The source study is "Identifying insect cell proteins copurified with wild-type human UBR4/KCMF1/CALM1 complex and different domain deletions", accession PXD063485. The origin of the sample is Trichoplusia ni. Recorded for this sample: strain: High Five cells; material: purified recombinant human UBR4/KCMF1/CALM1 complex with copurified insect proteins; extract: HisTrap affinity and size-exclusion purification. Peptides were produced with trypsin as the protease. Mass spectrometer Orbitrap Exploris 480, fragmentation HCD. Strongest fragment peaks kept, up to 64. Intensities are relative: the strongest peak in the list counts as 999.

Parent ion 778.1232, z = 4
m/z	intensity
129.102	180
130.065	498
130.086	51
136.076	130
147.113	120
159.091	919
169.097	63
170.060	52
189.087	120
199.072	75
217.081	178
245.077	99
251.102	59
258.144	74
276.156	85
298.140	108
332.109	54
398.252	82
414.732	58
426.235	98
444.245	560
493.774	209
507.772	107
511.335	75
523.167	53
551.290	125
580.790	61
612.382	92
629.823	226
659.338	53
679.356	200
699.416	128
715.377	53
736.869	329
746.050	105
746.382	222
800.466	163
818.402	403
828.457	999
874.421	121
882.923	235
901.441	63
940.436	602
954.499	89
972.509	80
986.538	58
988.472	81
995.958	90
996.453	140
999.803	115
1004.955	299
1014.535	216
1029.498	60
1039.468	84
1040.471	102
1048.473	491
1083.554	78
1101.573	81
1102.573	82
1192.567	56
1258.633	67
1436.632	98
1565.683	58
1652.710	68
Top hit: IQRLTSEWSEDEYDVVERNTSQPAEK
How sure: confident
Molecular formula: C132H205N37O50
Theoretical neutral mass: 3108.4636 Da
Bond coverage: 19 of 25
Source protein: Centrosome-associated zinc finger protein CP190 (LOC113503303, A0A7E5WJU0)
Species: Trichoplusia ni
Measured neutral mass: 3108.464 Da
Marked peaks:
129.102 → y1-H2O
130.086 → y1-NH3
136.076 → immonium Y
147.113 → y1
159.091 → immonium W
169.097 → internal PA
189.087 → internal TS
199.072 → internal SE-H2O
217.081 → internal SE
245.077 → internal ED
258.144 → y2-H2O
276.156 → y2
298.140 → internal PAE
332.109 → internal SED
398.252 → b3
414.732 → b7^2
426.235 → y4-H2O
444.245 → y4
507.772 → b8^2
511.335 → b4
523.167 → internal DEYD
551.290 → b9^2
612.382 → b5
629.823 → y11^2
659.338 → y6
679.356 → y12^2
699.416 → b6
736.869 → y13^2
800.466 → a7
818.402 → y14^2
828.457 → b7
874.421 → y8
882.923 → y15^2
940.436 → y16^2
986.538 → a8
995.958 → y17-H2O^2
996.453 → y17-NH3^2
1004.955 → y17^2
1014.535 → b8
1039.468 → y18-H2O^2
1040.471 → b17^2
1048.473 → y18^2
1083.554 → b9-H2O
1101.573 → b9
1102.573 → b9 M+1
1258.633 → y11